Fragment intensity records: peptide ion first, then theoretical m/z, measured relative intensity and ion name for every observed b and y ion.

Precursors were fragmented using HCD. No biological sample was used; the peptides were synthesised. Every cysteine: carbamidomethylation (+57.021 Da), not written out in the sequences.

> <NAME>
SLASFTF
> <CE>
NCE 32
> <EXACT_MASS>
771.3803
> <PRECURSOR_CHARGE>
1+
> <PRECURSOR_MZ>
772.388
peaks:
166.086(18) <y1> / 201.123(100) <b2> / 267.134(69) <y2> / 272.160(58) <b3>
359.193(33) <b4> / 607.309(16) <b6>
END

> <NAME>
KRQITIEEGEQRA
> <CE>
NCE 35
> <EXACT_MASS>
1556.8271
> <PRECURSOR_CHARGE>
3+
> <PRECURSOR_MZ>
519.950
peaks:
246.156(12) <y2> / 252.132(1) <y4^2+> / 263.677(8) <b4^2+> / 280.643(4) <y5^2+>
285.203(4) <b2> / 314.200(26) <b5^2+> / 345.164(2) <y6^2+> / 370.742(27) <b6^2+>
374.215(47) <y3> / 409.686(2) <y7^2+> / 413.262(8) <b3> / 435.264(26) <b7^2+>
466.228(2) <y8^2+> / 499.785(16) <b8^2+> / 503.257(15) <y4> / 526.346(19) <b4>
528.296(4) <b9^2+> / 560.279(100) <y5> / 592.817(4) <b10^2+> / 627.394(29) <b5>
656.846(2) <b11^2+> / 689.321(78) <y6> / 715.373(8) <y12^2+> / 740.478(16) <b6>
818.364(66) <y7> / 869.520(10) <b7> / 931.448(14) <y8> / 998.563(1) <b8>
1032.496(3) <y9>
END

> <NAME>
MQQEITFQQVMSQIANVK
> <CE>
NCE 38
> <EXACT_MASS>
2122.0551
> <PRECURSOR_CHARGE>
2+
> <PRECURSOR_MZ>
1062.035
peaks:
147.113(21) <y1> / 246.181(16) <y2> / 260.106(100) <b2> / 360.224(33) <y3>
388.165(54) <b3> / 431.261(61) <y4> / 517.208(48) <b4> / 544.345(31) <y5>
630.292(8) <b5> / 672.404(11) <y6> / 731.339(3) <b6> / 759.436(30) <y7>
890.476(27) <y8> / 989.545(13) <y9> / 1117.603(10) <y10> / 1245.662(6) <y11>
1392.730(5) <y12> / 1493.778(9) <y13>
END

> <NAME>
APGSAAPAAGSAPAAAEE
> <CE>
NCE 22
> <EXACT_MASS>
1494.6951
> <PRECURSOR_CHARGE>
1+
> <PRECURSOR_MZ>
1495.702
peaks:
384.188(2) <b5> / 455.225(6) <b6> / 552.278(3) <b7> / 587.267(17) <y6>
623.315(11) <b8> / 658.304(5) <y7> / 694.352(29) <b9> / 751.373(9) <b10>
802.358(6) <y9> / 838.405(19) <b11> / 873.395(10) <y10> / 909.442(95) <b12>
1006.495(2) <b13> / 1041.485(100) <y12> / 1077.532(14) <b14> / 1112.522(21) <y13>
1148.569(27) <b15> / 1183.559(5) <y14> / 1219.607(21) <b16> / 1270.591(2) <y15>
1327.612(25) <y16> / 1348.649(23) <b17> / 1424.665(3) <y17>
END

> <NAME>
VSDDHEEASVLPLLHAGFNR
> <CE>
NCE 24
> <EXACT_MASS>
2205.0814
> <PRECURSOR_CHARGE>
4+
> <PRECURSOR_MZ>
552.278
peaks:
187.108(7) <b2> / 342.194(5) <y9^3+> / 351.178(4) <y6^2+> / 379.889(4) <y10^3+>
406.656(1) <b7^2+> / 407.720(2) <y7^2+> / 442.175(2) <b8^2+> / 464.262(1) <y8^2+>
485.691(2) <b9^2+> / 493.252(4) <y4> / 512.788(70) <y9^2+> / 535.225(2) <b10^2+>
548.274(4) <b15^3+> / 564.289(6) <y5> / 569.330(24) <y10^2+> / 591.767(1) <b11^2+>
597.316(2) <y16^3+> / 618.864(6) <y11^2+> / 635.659(5) <y17^3+> / 662.380(10) <y12^2+>
674.001(30) <y18^3+> / 697.899(5) <y13^2+> / 701.348(8) <y6> / 703.012(100) <y19^3+>
762.420(2) <y14^2+> / 812.306(2) <b7> / 814.432(2) <y7> / 826.941(1) <y15^2+>
883.343(4) <b8> / 970.375(7) <b9> / 1024.569(4) <y9> / 1069.443(6) <b10>
END

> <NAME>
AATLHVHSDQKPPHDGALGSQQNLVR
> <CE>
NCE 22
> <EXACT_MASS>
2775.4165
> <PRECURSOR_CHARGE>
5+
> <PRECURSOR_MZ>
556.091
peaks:
143.081(7) <b2> / 175.119(10) <y1> / 244.129(10) <b3> / 251.161(3) <y4^2+>
274.187(38) <y2> / 315.190(14) <y5^2+> / 379.219(7) <y6^2+> / 387.271(38) <y3>
466.733(3) <b9^2+> / 501.314(100) <y4> / 530.762(3) <b10^2+> / 588.292(21) <b17^3+>
594.810(10) <b11^2+> / 625.987(28) <b18^3+> / 629.373(72) <y5> / 644.994(83) <b19^3+>
674.005(93) <b20^3+> / 716.691(34) <b21^3+> / 759.377(10) <b22^3+> / 760.392(7) <b14^2+>
797.391(7) <b23^3+> / 932.458(3) <b9>
END

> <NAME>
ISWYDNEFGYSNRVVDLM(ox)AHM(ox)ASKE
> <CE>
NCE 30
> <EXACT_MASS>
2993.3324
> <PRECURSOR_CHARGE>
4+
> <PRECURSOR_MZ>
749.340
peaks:
148.060(41) <y1> / 201.123(79) <b2> / 276.155(21) <y2> / 359.663(11) <y6^2+>
363.187(12) <y3> / 387.203(23) <b3> / 395.182(8) <y7^2+> / 434.225(15) <y4>
468.699(7) <y8^2+> / 525.241(36) <y9^2+> / 550.266(4) <b4> / 573.943(10) <y15^3+>
581.260(24) <y5> / 582.755(8) <y10^2+> / 628.298(3) <y16^3+> / 647.305(32) <y17^3+>
665.293(9) <b5> / 696.328(51) <y18^3+> / 718.319(24) <y6> / 739.342(8) <y19^3+>
759.874(4) <y13^2+> / 777.356(22) <y20^3+> / 789.356(31) <y7> / 815.698(60) <y21^3+>
816.895(5) <y14^2+> / 860.411(27) <y15^2+> / 870.053(64) <y22^3+> / 908.378(5) <b7>
932.079(15) <y23^3+> / 936.391(10) <y8> / 941.943(15) <y16^2+> / 961.090(11) <y24^3+>
970.454(100) <y17^2+> / 1043.988(66) <y18^2+> / 1049.475(18) <y9> / 1108.509(18) <y19^2+>
1164.502(13) <y10> / 1165.531(23) <y20^2+> / 1223.044(31) <y21^2+> / 1263.571(5) <y11>
1304.576(20) <y22^2+>
END

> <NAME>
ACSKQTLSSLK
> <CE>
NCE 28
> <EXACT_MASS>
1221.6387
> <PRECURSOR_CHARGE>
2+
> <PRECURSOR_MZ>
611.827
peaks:
147.113(41) <y1> / 232.075(48) <b2> / 260.197(15) <y2> / 319.107(11) <b3>
347.229(19) <y3> / 395.200(5) <b7^2+> / 434.261(26) <y4> / 447.202(7) <b4>
452.777(10) <y8^2+> / 482.232(2) <b9^2+> / 496.293(44) <y9^2+> / 547.345(13) <y5>
575.261(17) <b5> / 576.308(76) <y10^2+> / 648.393(34) <y6> / 676.308(8) <b6>
776.451(56) <y7> / 789.392(15) <b7> / 876.424(10) <b8> / 904.546(30) <y8>
963.456(15) <b9> / 991.578(100) <y9> / 1076.541(18) <b10>
END

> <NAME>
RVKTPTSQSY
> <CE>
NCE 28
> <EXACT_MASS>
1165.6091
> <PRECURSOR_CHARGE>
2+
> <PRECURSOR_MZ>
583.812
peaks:
182.081(17) <y1> / 256.177(6) <b2> / 269.113(50) <y2> / 342.214(3) <b6^2+>
384.272(23) <b3> / 385.730(8) <b7^2+> / 397.172(11) <y3> / 449.759(64) <b8^2+>
484.204(6) <y4> / 485.319(42) <b4> / 493.275(100) <b9^2+> / 582.372(2) <b5>
682.304(49) <y6> / 683.420(28) <b6> / 770.452(29) <b7> / 783.352(15) <y7>
898.510(47) <b8> / 911.447(3) <y8> / 985.543(7) <b9>
END

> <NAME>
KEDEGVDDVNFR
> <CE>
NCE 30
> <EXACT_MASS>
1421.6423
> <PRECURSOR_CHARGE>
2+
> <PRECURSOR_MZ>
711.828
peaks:
175.119(17) <y1> / 258.145(22) <b2> / 322.187(11) <y2> / 373.172(42) <b3>
436.230(19) <y3> / 502.214(20) <b4> / 535.299(70) <y4> / 559.236(5) <b5>
647.781(2) <y11^2+> / 650.326(55) <y5> / 658.304(15) <b6> / 765.353(70) <y6>
773.331(16) <b7> / 864.421(23) <y7> / 888.358(20) <b8> / 921.442(92) <y8>
987.427(3) <b9> / 1050.485(55) <y9> / 1101.469(3) <b10> / 1165.512(100) <y10>
1248.538(1) <b11> / 1294.555(66) <y11>
END

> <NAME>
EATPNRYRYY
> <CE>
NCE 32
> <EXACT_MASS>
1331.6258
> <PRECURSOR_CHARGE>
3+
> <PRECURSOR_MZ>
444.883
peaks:
182.081(14) <y1> / 201.087(5) <b2> / 335.169(1) <b6^2+> / 345.145(5) <y2>
410.709(2) <y5^2+> / 467.730(16) <y6^2+> / 501.246(4) <y3> / 516.257(100) <y7^2+>
566.780(12) <y8^2+> / 602.299(5) <y9^2+> / 664.309(9) <y4>
END

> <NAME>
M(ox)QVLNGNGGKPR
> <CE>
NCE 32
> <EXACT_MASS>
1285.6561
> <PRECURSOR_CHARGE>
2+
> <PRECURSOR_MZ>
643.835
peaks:
175.119(9) <y1> / 272.172(30) <y2> / 276.101(50) <b2> / 375.170(80) <b3>
488.254(9) <b4> / 506.288(10) <y10^2+> / 514.310(6) <y5> / 685.374(38) <y7>
799.417(64) <y8> / 912.501(100) <y9> / 1011.569(54) <y10>
END